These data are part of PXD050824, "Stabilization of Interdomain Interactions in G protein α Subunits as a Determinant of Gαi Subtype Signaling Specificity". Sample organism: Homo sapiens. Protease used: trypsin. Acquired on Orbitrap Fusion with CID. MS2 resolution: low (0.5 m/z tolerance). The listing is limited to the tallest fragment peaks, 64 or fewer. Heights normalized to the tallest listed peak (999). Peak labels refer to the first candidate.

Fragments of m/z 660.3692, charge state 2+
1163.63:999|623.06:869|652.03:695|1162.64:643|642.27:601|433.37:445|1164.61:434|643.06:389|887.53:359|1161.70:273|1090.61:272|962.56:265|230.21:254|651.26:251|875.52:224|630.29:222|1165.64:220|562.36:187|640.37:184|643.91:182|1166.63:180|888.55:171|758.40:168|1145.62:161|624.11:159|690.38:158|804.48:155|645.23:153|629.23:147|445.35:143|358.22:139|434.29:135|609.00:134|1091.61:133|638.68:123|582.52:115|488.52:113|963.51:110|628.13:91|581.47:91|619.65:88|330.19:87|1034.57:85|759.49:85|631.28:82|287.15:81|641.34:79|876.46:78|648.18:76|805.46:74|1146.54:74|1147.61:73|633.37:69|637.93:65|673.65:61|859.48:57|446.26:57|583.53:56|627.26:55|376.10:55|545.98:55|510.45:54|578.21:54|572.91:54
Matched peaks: 287.15 b(1) | 330.19 a(2) | 358.22 b(2) | 433.37 y(2) | 434.29 y(2) M+1 | 445.35 b(3) | 446.26 b(3) M+1 | 562.36 y(3) | 623.06 b(8)^2 | 630.29 b(5) | 631.28 b(5) M+1 | 651.26 parent-H2O^2 | 690.38 y(4) | 758.40 b(6) | 759.49 b(6) M+1 | 804.48 y(5) | 805.46 y(5) M+1 | 859.48 a(7) | 875.52 y(6) | 876.46 y(6) M+1 | 887.53 b(7) | 888.55 b(7) M+1 | 962.56 y(7) | 963.51 y(7) M+1
Candidates, best first:
- [+229.1629]-GASANQEK[+229.1629]G, 99%
Formula: C49[13C]8H96N14[15N]2O19 | Monoisotopic mass: 1318.7247 Da | Precursor mass error: -0.6 ppm | Explained intensity: 37% | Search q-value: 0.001 | Protein match: Protein AF-17 (MLLT6, P55198) | Location: 1085-1093 | Organism: Homo sapiens | Precursor neutral mass: 1318.724 Da | Residues whose order the peaks leave open: none